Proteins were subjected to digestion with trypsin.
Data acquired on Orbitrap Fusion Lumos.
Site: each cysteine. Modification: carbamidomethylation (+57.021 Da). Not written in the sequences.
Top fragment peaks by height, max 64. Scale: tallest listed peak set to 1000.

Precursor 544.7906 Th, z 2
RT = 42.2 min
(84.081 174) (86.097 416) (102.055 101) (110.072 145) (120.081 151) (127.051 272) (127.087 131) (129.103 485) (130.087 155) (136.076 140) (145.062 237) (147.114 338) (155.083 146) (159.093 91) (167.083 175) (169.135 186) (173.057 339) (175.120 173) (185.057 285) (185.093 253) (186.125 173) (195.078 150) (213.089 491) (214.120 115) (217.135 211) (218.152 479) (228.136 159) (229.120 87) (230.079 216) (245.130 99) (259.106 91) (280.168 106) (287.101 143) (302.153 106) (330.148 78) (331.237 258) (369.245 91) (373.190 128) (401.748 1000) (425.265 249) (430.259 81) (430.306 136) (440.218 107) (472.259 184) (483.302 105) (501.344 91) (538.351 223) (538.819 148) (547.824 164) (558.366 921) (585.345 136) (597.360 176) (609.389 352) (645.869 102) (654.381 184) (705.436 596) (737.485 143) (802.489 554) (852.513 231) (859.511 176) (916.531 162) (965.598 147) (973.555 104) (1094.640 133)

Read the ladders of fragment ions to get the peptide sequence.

The precursor sits at m/z 544.7906 with charge 2+, so the neutral mass is 1087.567 Da.

Here is the y series, read from the C-terminus and starting from water plus a proton (19.018):
y1 147.114: +128.096 = K
y2 218.152: +71.038 = A
y3 331.237: +113.085 = L/I
y4 430.306: +99.069 = V
y5 501.344: +71.038 = A
y6 558.366: +57.022 = G
y7 705.436: +147.070 = F
y8 802.489: +97.053 = P
y9 859.511: +57.022 = G
y10 916.531: +57.020 = G
y11 973.555: +57.024 = G
Taking the last y ion from MH+ leaves 115.02 = possibly D

b series, read from the N-terminus, beginning at a proton (1.007):
b2 173.057: +172.050 = perhaps D + G (order unknown)
b3 230.079: +57.022 = G
b4 287.101: +57.022 = G

Partial sequence: [115.02]GGGPFGAVLAK. Each L may be isoleucine.

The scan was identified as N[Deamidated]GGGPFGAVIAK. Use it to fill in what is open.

The gap of 115.02 is N[Deamidated], calculated 115.027.
Peptide mass: 1087.566 Da (calculated).

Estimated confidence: confident
Assigned peaks: y1 +K = 147.114 | y2 +A = 218.152 | y3 +I = 331.237 | y4 +V = 430.306 | y5 +A = 501.344 | y6 +G = 558.366 | y7 +F = 705.436 | y8 +P = 802.489 | y8 2+ = 401.748 | y9 +G = 859.511 | y9 2+ = 430.259 | y10 +G = 916.531 | y11 +G = 973.555 | b2 +N[Deamidated]G = 173.057 | b3 +G = 230.079 | b4 +G = 287.101 | y1-H2O = 129.103 | y1-NH3 = 130.087 | a2 = 145.062 | a4 = 259.106 | internal-GP-CO = 127.087 | internal-GP = 155.083 | internal-PF-CO = 217.135 | internal-GAV = 228.136 | internal-PF = 245.130 | internal-GPF = 302.153 | internal-PFGA = 373.190 | internal-PFGAV = 472.259 | internal-PFGAVI = 585.345 | Imm-K-NH3 = 84.081 | Imm-L/I = 86.097 | Imm-F = 120.081